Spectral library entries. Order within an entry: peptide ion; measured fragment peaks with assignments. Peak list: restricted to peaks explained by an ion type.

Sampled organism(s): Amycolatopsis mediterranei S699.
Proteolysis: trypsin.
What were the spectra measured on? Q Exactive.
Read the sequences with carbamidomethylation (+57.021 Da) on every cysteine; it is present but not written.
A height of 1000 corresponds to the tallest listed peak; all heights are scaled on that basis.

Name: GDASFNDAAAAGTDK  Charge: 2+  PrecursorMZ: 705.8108
[120.081,1000] imm(F), [129.102,306] y1-H2O, [145.060,153] a2
[147.112,273] y1, [173.056,674] b2, [216.097,120] a3
[244.092,666] b3, [262.140,441] y2, [313.113,591] b4-H2O
[331.125,305] b4, [363.187,135] y3, [402.196,127] y4-H2O
[420.208,928] y4, [491.245,819] y5, [562.281,821] y6
[633.322,648] y7, [819.379,500] y9, [916.403,130] y10-NH3
[933.424,582] y10
Reliability: 99%

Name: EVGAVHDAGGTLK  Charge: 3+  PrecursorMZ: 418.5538
[102.055,234] a1, [110.071,682] imm(H), [129.102,1000] y1-H2O
[130.086,350] y1-NH3, [147.113,599] y1, [201.123,521] a2
[211.107,285] b2-H2O, [260.195,201] y2, [399.708,863] y8++
[449.241,323] y9++, [513.271,755] y11++, [546.327,253] y6
[661.350,593] y7, [798.403,349] y8
Reliability: 99%

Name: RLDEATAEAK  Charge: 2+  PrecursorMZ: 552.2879
[84.045,72] imm(E-H2O), [84.081,419] imm(K-NH3), [86.097,41] imm(L/I)
[101.107,38] imm(K), [102.055,202] imm(E), [129.102,1000] y1-H2O
[130.086,281] y1-NH3, [147.113,487] y1, [173.092,73] int AT
[200.139,105] y2-H2O, [201.087,68] int EA, [201.122,19] y2-NH3
[218.149,672] y2, [244.129,36] int ATA, [329.181,96] y3-H2O
[334.671,42] b6-H2O++, [347.191,48] y3, [370.190,94] b7-H2O++
[385.219,156] b3, [418.229,38] y4, [514.258,69] b4
[543.285,63] p-H2O++, [543.777,100] p-NH3++, [585.296,70] b5
[658.354,19] a6, [668.337,104] b6-H2O, [686.346,177] b6
[719.351,41] y7, [729.390,117] a7, [739.372,21] b7-H2O
[757.383,285] b7, [858.429,203] a8, [869.396,51] b8-NH3
[886.425,768] b8, [929.467,120] a9, [957.463,201] b9
Reliability: 99%